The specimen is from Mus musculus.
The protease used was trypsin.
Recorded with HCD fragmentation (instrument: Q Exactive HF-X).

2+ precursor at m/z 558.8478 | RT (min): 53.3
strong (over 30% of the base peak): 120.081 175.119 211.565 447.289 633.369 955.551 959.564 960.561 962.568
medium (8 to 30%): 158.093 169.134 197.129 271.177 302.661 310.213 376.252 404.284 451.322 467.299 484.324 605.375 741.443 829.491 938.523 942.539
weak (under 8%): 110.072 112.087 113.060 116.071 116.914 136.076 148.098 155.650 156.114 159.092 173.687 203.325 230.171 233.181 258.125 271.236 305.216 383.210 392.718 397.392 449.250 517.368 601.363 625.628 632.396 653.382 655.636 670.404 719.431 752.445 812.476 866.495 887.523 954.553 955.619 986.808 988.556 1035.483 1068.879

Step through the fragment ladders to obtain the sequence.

The precursor appears at m/z 558.8478 with charge 2+; its neutral mass is 1115.681 Da.

y series, C-terminal end first, starting from the mass of water plus a proton (19.018):
y1 175.119: +156.101 = R
y(n) 484.324: +309.205 = an unresolved gap
y(n) 670.404: +186.080 = W
y(n) 741.443: +71.039 = A
Step from the final y ion to the whole peptide (MH+): 375.25 = A with the terminal +304.21

Starting from a proton (1.007), the b series reads from the N-terminus:
b1 376.252: +375.245 = A with the terminal +304.21
b2 447.289: +71.037 = A
b3 633.369: +186.080 = W
b5 829.491: +196.122 = maybe P + V; order not shown
Subtract the last b ion from the whole peptide (MH+, less water): 269.19 = maybe L/I + R; order not shown

Across the two ladders, b 829.491 to the complement of y 175.119: 113.09 = L/I

Result: [TMTpro]-AAW[gap 196.122]LR, incomplete where a mass is shown. Mass does not tell L from I, so L stands for either.

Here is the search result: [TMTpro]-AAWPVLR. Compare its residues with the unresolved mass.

PV accounts for the 196.122 gap (calc. 196.121).
Its calculated mass is 1115.678 Da, and the precursor gives 1115.681.

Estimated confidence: near certain, 98%
Fragment annotation:
175.119	y1
633.369	b3
447.289	b2
467.299	y4-17
484.324	y4
271.177	y2-17
376.252	b1
605.375	a3
829.491	b5
741.443	y6
310.213	internal-PVL
158.093	y1-17
159.092	imm(W)
383.210	internal-WPV
670.404	y5
305.216	tag ion
112.087	imm(R-17)
653.382	y5-17